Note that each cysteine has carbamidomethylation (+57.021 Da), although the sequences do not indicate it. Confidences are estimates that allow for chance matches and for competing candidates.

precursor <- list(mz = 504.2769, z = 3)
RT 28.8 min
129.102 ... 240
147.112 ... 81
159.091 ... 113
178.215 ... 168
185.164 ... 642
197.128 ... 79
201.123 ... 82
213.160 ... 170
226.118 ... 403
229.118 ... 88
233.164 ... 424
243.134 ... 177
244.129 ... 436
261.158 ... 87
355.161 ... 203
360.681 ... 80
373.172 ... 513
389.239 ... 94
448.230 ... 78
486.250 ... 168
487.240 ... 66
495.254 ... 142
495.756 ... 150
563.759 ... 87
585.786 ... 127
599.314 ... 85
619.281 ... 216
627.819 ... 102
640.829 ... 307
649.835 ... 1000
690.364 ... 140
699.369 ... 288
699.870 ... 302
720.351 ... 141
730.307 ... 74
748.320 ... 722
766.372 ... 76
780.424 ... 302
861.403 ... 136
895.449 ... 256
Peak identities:
- 129.102: y1-H2O+
- 147.112: y1+
- 185.164: a2+
- 213.160: b2+
- 599.314: y11++
- 640.829: y12-H2O++
- 649.835: y12++
- 690.364: y13-H2O++
- 699.369: y13++
- 699.870: y13++ isotope
Plausible peptides: {"LVTSKGDKELVVGK + a calcium ion in place of two protons (+37.947 Da) (site open)": "40%", "none of these": "60%"}
Observed mass: 1509.809 Da

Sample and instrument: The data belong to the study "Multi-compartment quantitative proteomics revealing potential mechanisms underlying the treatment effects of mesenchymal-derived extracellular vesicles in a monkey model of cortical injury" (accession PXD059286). The sample under study is from Macaca mulatta. Sample conditions: material: depleted plasma; health: cortical injury of primary motor cortex; time: 14 days after injury (before second infusion). Proteolysis was carried out with trypsin. Setup: Orbitrap Fusion Lumos, HCD.